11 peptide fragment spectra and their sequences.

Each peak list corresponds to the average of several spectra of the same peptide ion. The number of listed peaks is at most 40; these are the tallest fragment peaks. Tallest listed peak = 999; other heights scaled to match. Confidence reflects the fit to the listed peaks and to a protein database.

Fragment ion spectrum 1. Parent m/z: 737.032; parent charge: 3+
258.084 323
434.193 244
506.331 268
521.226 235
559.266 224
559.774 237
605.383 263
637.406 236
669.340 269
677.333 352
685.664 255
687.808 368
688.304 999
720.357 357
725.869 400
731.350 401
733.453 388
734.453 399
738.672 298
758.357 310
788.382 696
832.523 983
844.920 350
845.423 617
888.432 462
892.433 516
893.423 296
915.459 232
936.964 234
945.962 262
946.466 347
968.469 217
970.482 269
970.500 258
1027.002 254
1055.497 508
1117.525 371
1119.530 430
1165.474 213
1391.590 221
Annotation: y7 915.459 | y12++ 731.350 | y14++ 788.382 | y15++ 844.920 | y16++ 888.432 | y18++ 1027.002 | y19++ 1055.497 | b4 434.193 | b5 521.226 | y17-NH3++ 936.964 | b18-NH3++ 970.482 | y15++ M+1 845.423
ID: VGYNSLGGFATINHLHFQAY [0.90]
Mods: none
Molecular formula: C103H145N27O28
Matched intensity: 31%

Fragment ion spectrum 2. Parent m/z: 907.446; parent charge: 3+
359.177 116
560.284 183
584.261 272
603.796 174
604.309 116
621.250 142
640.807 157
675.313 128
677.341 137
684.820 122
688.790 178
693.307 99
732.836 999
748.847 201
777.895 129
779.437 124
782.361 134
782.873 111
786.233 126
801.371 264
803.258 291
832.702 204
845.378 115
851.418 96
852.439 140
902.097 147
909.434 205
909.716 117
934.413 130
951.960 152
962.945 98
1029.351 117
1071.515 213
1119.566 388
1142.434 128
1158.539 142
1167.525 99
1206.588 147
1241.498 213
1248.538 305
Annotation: y7 779.437 | y11 1119.566 | y11++ 560.284 | y12 1206.588 | y12++ 603.796 | y13++ 677.341 | b10 1167.525 | b10++ 584.261 | b11++ 640.807 | b14++ 801.371 | b12-H2O++ 675.313 | b13-H2O++ 748.847 | b18-NH3++ 962.945
ID: WHIC[+57.0215]QGSINAISFSPDGAYLATVGR [0.90]
Mods: carbamidomethylation on C4
Molecular formula: C121H182N34O36S
Matched intensity: 32%

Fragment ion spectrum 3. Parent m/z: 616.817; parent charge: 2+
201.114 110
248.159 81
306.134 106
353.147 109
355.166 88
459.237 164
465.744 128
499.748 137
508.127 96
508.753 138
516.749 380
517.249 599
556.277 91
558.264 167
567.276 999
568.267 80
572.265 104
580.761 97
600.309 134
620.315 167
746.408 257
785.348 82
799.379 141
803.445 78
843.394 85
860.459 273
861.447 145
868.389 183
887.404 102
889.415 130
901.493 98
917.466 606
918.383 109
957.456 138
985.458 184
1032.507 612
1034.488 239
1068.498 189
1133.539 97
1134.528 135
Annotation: y2 248.159 | y6 746.408 | y7 803.445 | y8 860.459 | y9 917.466 | y9++ 459.237 | y10 1032.507 | y10++ 516.749 | y11 1133.539 | y11++ 567.276 | b9 799.379 | b10 985.458 | y5-H2O 600.309 | y11-H2O++ 558.264 | b11-H2O 1068.498 | a10 957.456 | y11 M+1 1134.528
ID: VTDGGGKPSWTK [0.99]
Mods: none
Molecular formula: C54H85N15O18
Matched intensity: 59%

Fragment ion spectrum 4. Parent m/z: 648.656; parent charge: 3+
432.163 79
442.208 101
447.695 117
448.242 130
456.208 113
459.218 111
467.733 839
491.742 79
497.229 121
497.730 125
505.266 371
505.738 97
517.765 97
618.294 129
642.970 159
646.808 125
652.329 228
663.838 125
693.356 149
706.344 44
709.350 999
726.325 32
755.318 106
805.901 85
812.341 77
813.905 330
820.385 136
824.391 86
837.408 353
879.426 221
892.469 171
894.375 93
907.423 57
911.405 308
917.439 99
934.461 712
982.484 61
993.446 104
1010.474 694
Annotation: y4 448.242 | y5 505.266 | y6 652.329 | y7 709.350 | y8 837.408 | y9 934.461 | y9++ 467.733 | y13++ 663.838 | y16++ 813.905 | y17++ 879.426 | b3 432.163 | b6 755.318 | b7 812.341 | b8 911.405 | b8++ 456.208 | b9 1010.474 | b9++ 505.738 | b11++ 618.294 | b12++ 646.808 | y8-NH3 820.385 | y9-NH3 917.439 | y9-NH3++ 459.218 | b8-NH3 894.375 | b8-NH3++ 447.695 | b9-NH3 993.446 | b9-NH3++ 497.229 | a9 982.484 | prec-NH3+++ 642.970 | b9-NH3++ M+1 497.730
ID: WMNSVHGVVPQGFGATTR [0.99]
Mods: none
Molecular formula: C86H130N26O24S
Matched intensity: 89%
Source protein: Endochitinase B (CHIB, P29023)

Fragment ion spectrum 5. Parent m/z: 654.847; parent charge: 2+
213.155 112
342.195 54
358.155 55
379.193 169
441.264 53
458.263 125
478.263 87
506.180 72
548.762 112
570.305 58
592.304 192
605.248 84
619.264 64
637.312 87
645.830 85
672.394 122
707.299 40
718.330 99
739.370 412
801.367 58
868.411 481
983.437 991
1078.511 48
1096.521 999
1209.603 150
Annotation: y3 379.193 | y4 478.263 | y5 592.304 | y6 739.370 | y7 868.411 | y8 983.437 | y9 1096.521 | y9++ 548.762 | y10 1209.603 | b2 213.155 | b4 441.264 | b5 570.305 | y9-H2O 1078.511 | prec-H2O++ 645.830 | int LLD 342.195 | int LDE 358.155 | int DEFN 506.180
ID: VLLDEFNVTMK [0.99]
Mods: none
Molecular formula: C59H97N13O18S
Matched intensity: 86%

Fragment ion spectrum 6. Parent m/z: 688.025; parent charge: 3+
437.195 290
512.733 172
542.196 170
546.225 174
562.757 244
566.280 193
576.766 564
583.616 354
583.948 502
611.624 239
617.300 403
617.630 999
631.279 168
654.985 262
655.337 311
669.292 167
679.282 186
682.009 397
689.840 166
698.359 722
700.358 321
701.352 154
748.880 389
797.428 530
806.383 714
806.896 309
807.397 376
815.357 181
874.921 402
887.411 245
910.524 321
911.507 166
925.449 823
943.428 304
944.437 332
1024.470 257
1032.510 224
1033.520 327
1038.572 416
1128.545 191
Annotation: y5 698.359 | y6 797.428 | y7 910.524 | y8 1038.572 | y12++ 748.880 | y13++ 806.383 | y14++ 874.921 | y14+++ 583.616 | y15++ 925.449 | y15+++ 617.300 | y16+++ 654.985 | b5 566.280 | b8 887.411 | b9 1024.470 | b9++ 512.733 | b10++ 576.766 | y11-NH3++ 689.840 | prec-H2O+++ 682.009 | y14+++ M+1 583.948 | y13++ M+1 806.896 | y13++ M+2 807.397
ID: VLTHDTGYHQLVSHWLR [0.99]
Mods: none
Molecular formula: C94H140N28O25
Matched intensity: 62%

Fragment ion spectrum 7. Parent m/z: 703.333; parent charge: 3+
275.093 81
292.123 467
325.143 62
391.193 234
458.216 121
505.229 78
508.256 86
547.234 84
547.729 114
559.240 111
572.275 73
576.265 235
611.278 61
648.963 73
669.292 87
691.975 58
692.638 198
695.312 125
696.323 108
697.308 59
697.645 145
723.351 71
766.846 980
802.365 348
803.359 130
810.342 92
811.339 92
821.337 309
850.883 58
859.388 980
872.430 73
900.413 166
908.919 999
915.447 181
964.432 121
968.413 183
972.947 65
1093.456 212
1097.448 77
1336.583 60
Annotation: y5 695.312 | y6 810.342 | y9 1093.456 | y9++ 547.234 | y10++ 611.278 | y11 1336.583 | y13++ 766.846 | y14++ 802.365 | y15++ 859.388 | y16++ 908.919 | y17++ 972.947 | y17+++ 648.963 | b2 292.123 | b3 391.193 | b4 505.229 | b5 576.265 | b9++ 508.256 | y3-NH3 458.216 | y15-NH3++ 850.883 | y16-NH3++ 900.413 | y17-NH3++ 964.432 | b2-NH3 275.093 | b5-NH3 559.240 | prec-H2O+++ 697.308 | prec-NH3+++ 697.645 | y9++ M+1 547.729 | y5 M+1 696.323 | y6 M+1 811.339
ID: YQVNAPVDKPADDGYNWR [0.99]
Mods: none
Molecular formula: C94H134N26O30
Matched intensity: 81%

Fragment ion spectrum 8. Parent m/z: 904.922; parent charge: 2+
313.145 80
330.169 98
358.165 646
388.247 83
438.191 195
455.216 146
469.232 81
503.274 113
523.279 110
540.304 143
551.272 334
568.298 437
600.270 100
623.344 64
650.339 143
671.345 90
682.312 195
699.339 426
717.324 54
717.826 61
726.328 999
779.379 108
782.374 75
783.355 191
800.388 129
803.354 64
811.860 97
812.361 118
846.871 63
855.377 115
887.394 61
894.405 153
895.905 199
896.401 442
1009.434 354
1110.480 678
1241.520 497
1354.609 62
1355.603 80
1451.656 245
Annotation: y3 388.247 | y4 503.274 | y5 650.339 | y6 779.379 | y7 894.405 | y8 1009.434 | y9 1110.480 | y10 1241.520 | y11 1354.609 | y12 1451.656 | y12++ 726.328 | y13++ 783.355 | y14++ 811.860 | y15++ 855.377 | b4 358.165 | b5 455.216 | b6 568.298 | b7 699.339 | b8 800.388 | y12-H2O++ 717.324 | y12-NH3++ 717.826 | y14-NH3++ 803.354 | y15-NH3++ 846.871 | b5-NH3 438.191 | b6-NH3 551.272 | b7-NH3 682.312 | b8-H2O 782.374 | a4 330.169 | a6 540.304 | a7 671.345 | prec-H2O++ 895.905 | prec-NH3++ 896.401 | y14++ M+1 812.361 | y11 M+1 1355.603
ID: VSGNPIMTDDEFDQLK [0.99]
Mods: none
Molecular formula: C77H121N19O29S
Matched intensity: 94%

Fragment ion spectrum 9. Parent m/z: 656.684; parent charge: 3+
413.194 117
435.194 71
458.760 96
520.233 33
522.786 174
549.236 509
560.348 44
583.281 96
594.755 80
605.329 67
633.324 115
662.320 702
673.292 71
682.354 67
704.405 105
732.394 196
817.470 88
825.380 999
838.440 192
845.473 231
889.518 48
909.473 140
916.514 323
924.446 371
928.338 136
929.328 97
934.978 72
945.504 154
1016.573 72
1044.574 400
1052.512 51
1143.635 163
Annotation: y3 435.194 | y4 549.236 | y5 662.320 | y6 825.380 | y6++ 413.194 | y7 924.446 | y8 1052.512 | y16++ 934.978 | b6 633.324 | b7 732.394 | b8 845.473 | b9 916.514 | b9++ 458.760 | b10 1044.574 | b10++ 522.786 | b11 1143.635 | a6 605.329 | a7 704.405 | a8 817.470 | a10 1016.573 | int PHLVL 560.348
ID: VGEPHLVLAQVYLNMER [0.99]
Mods: none
Molecular formula: C88H142N24O25S
Matched intensity: 82%

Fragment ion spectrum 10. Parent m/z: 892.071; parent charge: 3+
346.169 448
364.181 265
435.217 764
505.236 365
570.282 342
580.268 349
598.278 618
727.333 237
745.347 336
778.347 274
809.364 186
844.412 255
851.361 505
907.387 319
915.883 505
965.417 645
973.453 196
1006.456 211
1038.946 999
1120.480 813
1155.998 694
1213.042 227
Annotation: y4 505.236 | y6 778.347 | y7 907.387 | y8 1006.456 | y14++ 851.361 | y15++ 915.883 | y16++ 965.417 | y17++ 1038.946 | y18++ 1120.480 | y19++ 1155.998 | b3 364.181 | b4 435.217 | b5 598.278 | b6 745.347 | b7 844.412 | b8 973.453 | b3-H2O 346.169 | b5-H2O 580.268 | b6-H2O 727.333 | a5 570.282
ID: YSIAYFVEPSHDC[+57.0215]VVEC[+57.0215]LPTC[+57.0215]K [0.90]
Mods: carbamidomethylation on C13, carbamidomethylation on C17 and carbamidomethylation on C21
Molecular formula: C118H176N28O37S3
Matched intensity: 96%

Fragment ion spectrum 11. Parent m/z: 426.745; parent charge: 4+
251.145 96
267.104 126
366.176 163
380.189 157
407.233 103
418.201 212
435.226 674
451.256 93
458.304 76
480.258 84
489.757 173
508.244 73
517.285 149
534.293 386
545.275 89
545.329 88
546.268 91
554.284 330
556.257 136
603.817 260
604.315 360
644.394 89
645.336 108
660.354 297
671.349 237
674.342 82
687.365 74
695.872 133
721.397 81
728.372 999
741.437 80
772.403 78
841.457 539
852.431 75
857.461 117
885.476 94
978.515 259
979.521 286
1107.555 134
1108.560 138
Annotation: y3 435.226 | y4 534.293 | y5 671.349 | y6 728.372 | y7 841.457 | y8 978.515 | y8++ 489.757 | y9 1107.555 | y9++ 554.284 | y10++ 603.817 | y11++ 660.354 | y12++ 695.872 | y3-NH3 418.201 | y9-H2O++ 545.275 | y12-NH3++ 687.365 | int HL 251.145 | int EH 267.104 | int VEH 366.176 | int EHL 380.189 | int LGHV 407.233 | y10++ M+1 604.315 | y8 M+1 979.521 | y9 M+1 1108.560
ID: VITALVEHLGHVPYR [0.99]
Mods: none
Molecular formula: C79H126N22O20
Matched intensity: 80%

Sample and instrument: Species sampled: Zea mays. The spectra were recorded with CID fragmentation.